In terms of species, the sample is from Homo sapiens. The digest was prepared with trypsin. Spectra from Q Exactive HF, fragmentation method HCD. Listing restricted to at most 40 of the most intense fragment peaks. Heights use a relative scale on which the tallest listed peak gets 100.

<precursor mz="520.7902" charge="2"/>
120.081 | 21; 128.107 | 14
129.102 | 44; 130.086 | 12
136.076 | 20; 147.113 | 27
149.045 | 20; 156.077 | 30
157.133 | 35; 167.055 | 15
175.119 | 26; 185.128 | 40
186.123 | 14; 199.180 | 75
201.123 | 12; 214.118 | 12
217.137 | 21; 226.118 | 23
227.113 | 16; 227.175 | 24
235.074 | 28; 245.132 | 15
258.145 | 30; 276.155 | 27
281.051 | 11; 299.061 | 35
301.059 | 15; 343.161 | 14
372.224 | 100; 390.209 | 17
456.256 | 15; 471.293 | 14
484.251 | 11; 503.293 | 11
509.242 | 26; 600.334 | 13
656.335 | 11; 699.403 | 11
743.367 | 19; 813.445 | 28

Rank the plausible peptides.
LALSTASGLAH
P(correct): 0.99

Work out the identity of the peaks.
156.08	y1
227.11	y2
484.25	y5
656.34	y7
743.37	y8
185.13	b2
157.13	a2

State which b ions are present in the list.
b2.

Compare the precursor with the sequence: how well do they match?
Compared with the calculated m/z (520.7904), the error amounts to -0.3 ppm.

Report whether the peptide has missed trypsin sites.
No missed sites.

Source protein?
TGF-beta receptor type-1 (TGFBR1, P36897), residues 305 to 315.